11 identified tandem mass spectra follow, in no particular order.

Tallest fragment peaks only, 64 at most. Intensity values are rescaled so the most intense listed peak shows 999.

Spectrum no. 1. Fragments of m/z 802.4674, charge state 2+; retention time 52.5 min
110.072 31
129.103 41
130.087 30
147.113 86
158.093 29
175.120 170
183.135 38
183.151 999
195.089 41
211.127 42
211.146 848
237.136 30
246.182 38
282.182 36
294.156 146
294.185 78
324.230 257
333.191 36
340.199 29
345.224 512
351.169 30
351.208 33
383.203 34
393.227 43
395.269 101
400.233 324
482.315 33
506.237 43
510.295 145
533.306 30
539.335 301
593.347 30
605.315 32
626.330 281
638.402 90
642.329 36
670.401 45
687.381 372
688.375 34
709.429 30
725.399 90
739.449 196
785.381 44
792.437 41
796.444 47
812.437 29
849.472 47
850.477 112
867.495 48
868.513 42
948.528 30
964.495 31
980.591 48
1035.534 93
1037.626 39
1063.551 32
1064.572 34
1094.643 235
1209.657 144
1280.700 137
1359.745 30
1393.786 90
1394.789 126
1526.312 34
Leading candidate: PIIADGGIQTVGHVVK, confident, 99%
Molecular formula: C72H122N20O21
Calculated mass: 1602.9093 Da
Source protein: Inosine-5'-monophosphate dehydrogenase 1 (IMPDH1, P20839)
Residues whose order the peaks leave open: P1-I2, I8-Q9, H13-V14
Marked peaks: a2 183.151, b2 211.146, y5 539.335, b3 324.230, y11 1094.643, y7 739.449, internal VGH 294.156, b5 510.295, y12 1209.657, y13 1280.700, y14 13C 1394.789, y8-NH3 850.477, b4 395.269, y6 638.402, y14 1393.786, y1 147.113, y9 980.591, internal VGHV 393.227, internal GH 195.089, y1-H2O 129.103, y10 1037.626, y2 246.182, y4 482.315, immonium H 110.072, b10-H2O 948.528, internal HV 237.136, y1-NH3 130.087

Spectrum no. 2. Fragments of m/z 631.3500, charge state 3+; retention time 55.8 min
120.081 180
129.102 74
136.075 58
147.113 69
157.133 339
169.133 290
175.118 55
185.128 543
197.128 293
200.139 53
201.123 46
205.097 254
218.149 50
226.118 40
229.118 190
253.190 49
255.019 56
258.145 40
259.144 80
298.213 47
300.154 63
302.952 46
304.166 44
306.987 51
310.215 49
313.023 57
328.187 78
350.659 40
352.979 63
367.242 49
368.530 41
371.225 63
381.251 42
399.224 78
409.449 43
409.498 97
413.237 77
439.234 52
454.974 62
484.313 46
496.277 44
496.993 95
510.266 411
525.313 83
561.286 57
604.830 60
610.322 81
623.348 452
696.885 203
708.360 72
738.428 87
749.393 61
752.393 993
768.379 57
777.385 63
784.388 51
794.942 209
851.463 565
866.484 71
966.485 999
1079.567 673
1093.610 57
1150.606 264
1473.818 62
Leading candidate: [Carbamyl]-LMNVKLALDVEIATYR, confident, 99%
Molecular formula: C84H142N22O25S
Calculated mass: 1891.0237 Da
Residues whose order the peaks leave open: L1-L6, T14-Y15
Marked peaks: y8 966.485, y6 752.393, y9 1079.567, y7 851.463, internal LA 185.128, y5 623.348, y4 510.266, internal LA-CO 157.133, y10 1150.606, internal LD 229.118, internal LDV 328.187, internal ALDV 399.224, internal LALD 413.237, a1 129.102, internal ALD 300.154, y13-NH3 1473.818, immonium Y 136.075, y1 175.118, y3 439.234, internal LAL 298.213, internal LD-CO 201.123

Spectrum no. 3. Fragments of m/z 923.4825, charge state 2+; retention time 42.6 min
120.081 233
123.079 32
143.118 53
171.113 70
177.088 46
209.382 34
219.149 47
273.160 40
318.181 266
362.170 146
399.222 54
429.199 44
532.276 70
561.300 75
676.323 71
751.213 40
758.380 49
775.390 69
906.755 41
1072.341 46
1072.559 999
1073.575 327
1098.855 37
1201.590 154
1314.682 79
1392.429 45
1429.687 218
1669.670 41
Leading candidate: AVFVDLEPTVVDEVRTG, confident, 99%
Molecular formula: C82H132N20O28
Calculated mass: 1844.9520 Da
Residues whose order the peaks leave open: A1-V2, V4-D5, P8-V10, E13-R15, T16-G17
Marked peaks: y10 1072.559, b3 318.181, immonium F 120.081, y11 1201.590, internal FVD 362.170, y12 1314.682, y5 561.300, y6 676.323, b2 171.113, b5 532.276, y7 775.390, a2 143.118, y2 177.088

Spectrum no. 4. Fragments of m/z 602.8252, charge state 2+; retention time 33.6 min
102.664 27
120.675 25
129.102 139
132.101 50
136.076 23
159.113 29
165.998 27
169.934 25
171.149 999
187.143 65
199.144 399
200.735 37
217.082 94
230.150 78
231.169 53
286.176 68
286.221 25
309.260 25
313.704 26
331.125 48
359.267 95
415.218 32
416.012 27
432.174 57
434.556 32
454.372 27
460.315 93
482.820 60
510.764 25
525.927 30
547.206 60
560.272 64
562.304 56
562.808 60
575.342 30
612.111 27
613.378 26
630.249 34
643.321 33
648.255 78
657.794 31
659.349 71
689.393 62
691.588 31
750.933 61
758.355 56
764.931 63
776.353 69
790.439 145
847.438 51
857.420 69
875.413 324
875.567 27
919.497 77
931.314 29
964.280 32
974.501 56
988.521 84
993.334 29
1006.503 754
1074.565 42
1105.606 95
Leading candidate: VVSETNDTKVL, confident, 99%
Molecular formula: C51H89N13O20
Calculated mass: 1203.6347 Da
Source protein: Keratin, type I cytoskeletal 18 (KRT18, P05783)
Residues whose order the peaks leave open: none
Marked peaks: a2 171.149, y9 1006.503, b2 199.144, y7 790.439, y3 359.267, internal SE 217.082, y4 460.315, internal TK 230.150, b3 286.176, y6 689.393, internal SETN 432.174, y2 231.169, y1 132.101, internal TND 331.125, b4 415.218, y5 575.342

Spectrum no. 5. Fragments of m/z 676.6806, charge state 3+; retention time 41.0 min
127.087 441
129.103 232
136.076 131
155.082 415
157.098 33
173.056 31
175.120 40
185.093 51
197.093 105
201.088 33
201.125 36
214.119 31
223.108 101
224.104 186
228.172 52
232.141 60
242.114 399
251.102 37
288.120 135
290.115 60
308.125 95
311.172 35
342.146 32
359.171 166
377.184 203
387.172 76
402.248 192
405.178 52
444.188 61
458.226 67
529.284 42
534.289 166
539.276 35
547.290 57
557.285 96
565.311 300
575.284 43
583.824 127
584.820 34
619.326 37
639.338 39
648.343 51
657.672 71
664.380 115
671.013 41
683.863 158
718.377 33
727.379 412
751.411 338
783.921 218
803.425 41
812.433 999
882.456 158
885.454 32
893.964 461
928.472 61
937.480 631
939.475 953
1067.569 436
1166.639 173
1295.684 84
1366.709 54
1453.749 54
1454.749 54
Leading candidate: GPSYGLSAEVKN[Deamidated]KIASKYD, confident, 99%
Molecular formula: C90H142N22O31
Calculated mass: 2027.0211 Da
Source protein: Calponin-3 (CNN3, Q15417)
Residues whose order the peaks leave open: N12-D19
Marked peaks: y15^2 812.433, y8 939.475, y17^2 937.480, y16^2 893.964, a2 127.087, y9 1067.569, b2 155.082, y13^2 727.379, b3 242.114, y14^2 783.921, a4 377.184, b3-H2O 224.104, y10 1166.639, y9^2 534.289, y12^2 683.863, internal SAE 288.120, immonium Y 136.076, y10^2 583.824, internal SY-CO 223.108, internal SYG 308.125, y11 1295.684, y18^3 657.672, b5-H2O 444.188, y17-H2O^2 928.472, internal SYG-H2O 290.115, a6 547.290, y13 13C 1454.749, y12 1366.709, y13 1453.749, b4 405.178, internal VK 228.172, internal PS 185.093, y11^2 648.343, b6 575.284, y15-H2O^2 803.425, y11-H2O^2 639.338, internal SY 251.102, internal LS 201.125, internal PS-CO 157.098, internal AE 201.088, y13-H2O^2 718.377, y16-NH3^2 885.454, a3 214.119

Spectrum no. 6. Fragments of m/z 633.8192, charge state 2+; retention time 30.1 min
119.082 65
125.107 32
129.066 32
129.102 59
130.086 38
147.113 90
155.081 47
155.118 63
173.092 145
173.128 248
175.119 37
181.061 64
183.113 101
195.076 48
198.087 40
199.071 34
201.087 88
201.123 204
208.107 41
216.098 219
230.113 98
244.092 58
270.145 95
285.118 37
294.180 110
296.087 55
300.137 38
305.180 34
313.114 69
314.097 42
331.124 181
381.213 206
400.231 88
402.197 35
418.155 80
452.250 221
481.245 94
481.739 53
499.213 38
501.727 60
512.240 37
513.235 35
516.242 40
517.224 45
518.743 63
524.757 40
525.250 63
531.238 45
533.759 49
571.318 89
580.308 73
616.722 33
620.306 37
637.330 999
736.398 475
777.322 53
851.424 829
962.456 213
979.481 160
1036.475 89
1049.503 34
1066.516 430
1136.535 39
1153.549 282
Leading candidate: LSSQDVGQASFK, confident, 99%
Molecular formula: C54H87N15O20
Calculated mass: 1265.6252 Da
Source protein: tRNA (adenine(37)-N6)-methyltransferase (TRMO, Q9BU70)
Residues whose order the peaks leave open: none
Marked peaks: y6 637.330, y8 851.424, y7 736.398, y10 1066.516, y11 1153.549, a2 173.128, y4 452.250, internal SQ 216.098, y9-NH3 962.456, y3 381.213, b2 201.123, internal SQD 331.124, y9 979.481, y2 294.180, b2-H2O 183.113, b3-H2O 270.145, y9-H2O^2 481.245, y1 147.113, internal SSQD 418.155, y5 580.308, internal SQD-H2O 313.114, y10-NH3^2 525.250, y1-H2O 129.102, internal QD 244.092, y10^2 533.759, b5 531.238, internal SQ-H2O 198.087, y10-H2O^2 524.757, y1-NH3 130.086, y6-NH3 620.306, b5-H2O 513.235

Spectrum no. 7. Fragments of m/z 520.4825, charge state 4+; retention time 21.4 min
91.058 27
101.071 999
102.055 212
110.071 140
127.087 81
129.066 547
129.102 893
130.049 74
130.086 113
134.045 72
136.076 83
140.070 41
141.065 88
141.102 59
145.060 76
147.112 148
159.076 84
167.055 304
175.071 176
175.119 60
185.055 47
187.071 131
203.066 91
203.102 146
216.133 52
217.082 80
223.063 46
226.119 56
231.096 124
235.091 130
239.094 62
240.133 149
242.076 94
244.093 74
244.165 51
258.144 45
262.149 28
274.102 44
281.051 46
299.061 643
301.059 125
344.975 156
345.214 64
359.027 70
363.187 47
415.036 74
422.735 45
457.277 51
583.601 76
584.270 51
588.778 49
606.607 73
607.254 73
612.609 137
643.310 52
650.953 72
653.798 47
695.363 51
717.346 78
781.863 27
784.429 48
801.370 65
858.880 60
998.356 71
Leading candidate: GADSGEEKEEGINREDKTD, confident, 99%
Molecular formula: C81H131N25O39
Calculated mass: 2077.9036 Da
Source protein: Protein PBDC1 (PBDC1, Q9BVG4)
Residues whose order the peaks leave open: G1-A2, G5-E6, K8-E9, E10-R14, E15-D16
Marked peaks: a2 101.071, b2 129.066, immonium E 102.055, y16^3 612.609, y2 235.091, y4-NH3^2 231.096, y2-H2O 217.082, y12^2 717.346, y15^3 583.601, b3 244.093, y5 607.254, y17^3 650.953, y1 134.045, b16^2 858.880, y10^2 588.778, y3 363.187, internal ADS 274.102, y13^2 781.863

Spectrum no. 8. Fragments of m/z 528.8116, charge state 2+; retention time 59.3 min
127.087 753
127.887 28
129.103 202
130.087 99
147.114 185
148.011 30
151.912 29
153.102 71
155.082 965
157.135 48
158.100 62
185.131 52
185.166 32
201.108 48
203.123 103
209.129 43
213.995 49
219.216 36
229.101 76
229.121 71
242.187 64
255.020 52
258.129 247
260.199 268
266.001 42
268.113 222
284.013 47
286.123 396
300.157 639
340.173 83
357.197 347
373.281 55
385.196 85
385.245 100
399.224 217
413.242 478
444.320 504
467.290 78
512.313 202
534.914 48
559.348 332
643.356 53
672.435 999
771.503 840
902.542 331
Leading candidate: GPMVLDALIK, confident, 99%
Molecular formula: C48H85N11O13S
Calculated mass: 1055.6049 Da
Source protein: Succinate dehydrogenase [ubiquinone] iron-sulfur subunit, mitochondrial (SDHB, P21912)
Residues whose order the peaks leave open: G1-P2
Marked peaks: y6 672.435, b2 155.082, y7 771.503, a2 127.087, internal LDA 300.157, y4 444.320, internal LDAL 413.242, b3 286.123, a4 357.197, y5 559.348, y8 902.542, y2 260.199, a3 258.129, b3-H2O 268.113, internal VLDA 399.224, y1-H2O 129.103, y1 147.114, y1-NH3 130.087, b4 385.196, internal PM 229.101, internal LD 229.121, y2-H2O 242.187, y3 373.281, internal AL 185.131, internal AL-CO 157.135, internal PM-CO 201.108

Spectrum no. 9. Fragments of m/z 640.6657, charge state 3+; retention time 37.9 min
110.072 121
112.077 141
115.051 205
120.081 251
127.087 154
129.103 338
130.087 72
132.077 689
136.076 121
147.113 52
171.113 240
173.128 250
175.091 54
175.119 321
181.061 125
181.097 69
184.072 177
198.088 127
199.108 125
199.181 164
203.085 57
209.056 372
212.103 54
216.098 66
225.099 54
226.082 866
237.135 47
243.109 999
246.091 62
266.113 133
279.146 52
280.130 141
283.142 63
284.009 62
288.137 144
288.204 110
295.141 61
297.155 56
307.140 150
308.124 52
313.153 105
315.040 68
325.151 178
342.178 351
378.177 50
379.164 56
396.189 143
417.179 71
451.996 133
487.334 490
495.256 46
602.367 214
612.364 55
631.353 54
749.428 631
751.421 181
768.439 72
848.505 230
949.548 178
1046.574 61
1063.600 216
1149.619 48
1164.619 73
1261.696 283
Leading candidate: NQVAMNPTNTVFDAKRL picked at isotope +1, fairly confident, 90%
Molecular formula: C82H135N25O26S
Calculated mass: 1917.9731 Da
Source protein: Heat shock cognate 71 kDa protein (HSPA8, P11142)
Residues whose order the peaks leave open: N1-Q2, A4-N6, A14-K15, R16-L17
Marked peaks: b2 243.109, b2-NH3 226.082, y6 749.428, y4 487.334, b3 342.178, y11 1261.696, immonium F 120.081, internal VA 171.113, y7 848.505, y9 1063.600, y5 602.367, b3-NH3 325.151, y8 949.548, b4-NH3 396.189, internal TN-H2O 198.088, internal PT 199.108, y2 288.204, internal NPT 313.153, y10 1164.619, internal PT-H2O 181.097, internal TN 216.098, internal MN 246.091, internal NPT-H2O 295.141, y9-NH3 1046.574, internal AM 203.085, y11^2 631.353, b2-H2O 225.099, internal AM-CO 175.091, internal NP 212.103

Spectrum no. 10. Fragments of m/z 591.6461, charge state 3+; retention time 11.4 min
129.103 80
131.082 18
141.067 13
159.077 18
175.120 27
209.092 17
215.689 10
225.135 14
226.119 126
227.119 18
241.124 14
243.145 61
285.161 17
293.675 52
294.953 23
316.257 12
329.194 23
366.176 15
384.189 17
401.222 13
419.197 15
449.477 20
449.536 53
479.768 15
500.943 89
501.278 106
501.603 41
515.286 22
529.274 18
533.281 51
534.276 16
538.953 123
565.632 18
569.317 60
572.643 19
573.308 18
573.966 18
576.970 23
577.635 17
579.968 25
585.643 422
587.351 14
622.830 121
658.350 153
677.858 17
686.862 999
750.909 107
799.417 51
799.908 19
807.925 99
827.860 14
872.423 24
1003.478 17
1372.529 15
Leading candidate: GTNKGASQAGMLAPGTRR, confident, 99%
Molecular formula: C71H125N27O24S
Calculated mass: 1771.9111 Da
Source protein: Calponin-3 (CNN3, Q15417)
Residues whose order the peaks leave open: G1-T2, S7-Q8, M11-L12, P14-R17
Marked peaks: y14^2 686.862, p-H2O^3 585.643, y13^2 658.350, internal APG 226.119, y16^3 538.953, y12^2 622.830, y15^2 750.909, a6 501.278, y16^2 807.925, y15^3 500.943, internal NK 243.145, y5-NH3 569.317, y5^2 293.675, y16-NH3^2 799.417, y1 175.120, b10 872.423, y6^2 329.194, y10^2 515.286, b17^2 799.908, b6 529.274, a2 131.082, b2 159.077, b4-NH3 384.189, y14-H2O^2 677.858, y5-NH3^2 285.161, y9^2 479.768, b2-H2O 141.067

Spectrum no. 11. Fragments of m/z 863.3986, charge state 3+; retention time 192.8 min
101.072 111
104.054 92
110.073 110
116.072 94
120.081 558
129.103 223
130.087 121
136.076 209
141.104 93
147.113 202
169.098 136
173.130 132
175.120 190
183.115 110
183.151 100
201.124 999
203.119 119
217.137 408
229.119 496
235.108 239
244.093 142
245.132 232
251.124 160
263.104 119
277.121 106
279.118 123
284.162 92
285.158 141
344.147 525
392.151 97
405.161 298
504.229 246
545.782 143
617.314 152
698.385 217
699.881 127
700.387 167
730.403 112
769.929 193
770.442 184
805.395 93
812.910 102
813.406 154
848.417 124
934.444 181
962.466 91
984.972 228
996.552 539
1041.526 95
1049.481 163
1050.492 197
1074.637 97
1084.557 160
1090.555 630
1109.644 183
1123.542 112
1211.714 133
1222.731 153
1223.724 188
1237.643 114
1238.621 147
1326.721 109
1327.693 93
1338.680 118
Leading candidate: DLDFETGDAGASATFPMQC[Carbamidomethyl]SALRK, fairly confident, 90%
Molecular formula: C109H170N30O39S2
Calculated mass: 2587.1683 Da
Residues whose order the peaks leave open: D1-L2, G7-D8, G10-A13, T14-F15, P16-R23
Marked peaks: a2 201.124, y9 1090.555, immonium F 120.081, b3 344.147, b2 229.119, y19^2 984.972, y1-H2O 129.103, y1 147.113, y18^2 934.444, y20^2 1049.481, y15^2 13C 813.406, y9^2 545.782, internal GDA 244.093, y16^2 848.417, y1-NH3 130.087, y11 1338.680, immonium Q 101.072, y15^2 812.910, immonium M 104.054
Another precursor seems to contribute: PFC[Carbamidomethyl]VILPEIQKPER, 2+, precursor 863.48. Ions: y1 175.120, b2 245.132, b3 405.161, b4 504.229, b5 617.314, b6 730.403, y8 996.552, y9 1109.644

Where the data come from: Sample: Homo sapiens. Method used for fragmentation: HCD.